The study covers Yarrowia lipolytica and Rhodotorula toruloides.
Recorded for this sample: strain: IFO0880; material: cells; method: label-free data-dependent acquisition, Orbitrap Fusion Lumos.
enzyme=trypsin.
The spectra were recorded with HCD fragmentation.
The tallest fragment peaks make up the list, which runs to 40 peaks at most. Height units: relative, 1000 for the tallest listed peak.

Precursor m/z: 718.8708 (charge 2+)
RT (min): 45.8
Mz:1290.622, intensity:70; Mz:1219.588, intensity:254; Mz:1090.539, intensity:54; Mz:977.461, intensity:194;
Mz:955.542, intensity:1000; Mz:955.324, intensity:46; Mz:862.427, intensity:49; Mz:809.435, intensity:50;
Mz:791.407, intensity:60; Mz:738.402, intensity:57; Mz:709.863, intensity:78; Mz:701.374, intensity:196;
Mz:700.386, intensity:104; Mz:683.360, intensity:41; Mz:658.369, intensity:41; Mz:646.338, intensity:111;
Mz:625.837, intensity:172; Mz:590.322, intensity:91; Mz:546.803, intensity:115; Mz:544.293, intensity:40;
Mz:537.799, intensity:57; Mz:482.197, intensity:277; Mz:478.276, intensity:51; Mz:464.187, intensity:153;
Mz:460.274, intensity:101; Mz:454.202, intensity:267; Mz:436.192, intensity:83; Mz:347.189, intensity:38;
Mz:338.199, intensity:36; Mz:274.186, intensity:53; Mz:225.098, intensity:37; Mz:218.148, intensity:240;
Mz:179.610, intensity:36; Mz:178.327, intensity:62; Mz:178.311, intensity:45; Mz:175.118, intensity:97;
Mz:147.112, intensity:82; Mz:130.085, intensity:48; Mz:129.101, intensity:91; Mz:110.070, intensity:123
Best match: ADASHPLVADLEAK
Certainty: 99%
Calculated monoisotopic mass: 1435.7307 Da
Explained intensity: 80%
Observed mass: 1435.727 Da
Residues the ladder does not order: P6-V8
Assignments: 110.070 = imm. H, 129.101 = y1-H2O, 130.085 = y1-NH3, 147.112 = y1, 218.148 = y2, 225.098 = internal-SH, 347.189 = y3, 454.202 = a5, 460.274 = y4, 464.187 = b5-H2O, 478.276 = y9++, 482.197 = b5, 537.799 = y10-H2O++, 546.803 = y10++, 590.322 = y11++, 625.837 = y12++, 646.338 = y6, 683.360 = y13++, 709.863 = parent-H2O++, 791.407 = b8, 862.427 = b9, 955.542 = y9, 977.461 = b10, 1090.539 = b11, 1219.588 = b12, 1290.622 = b13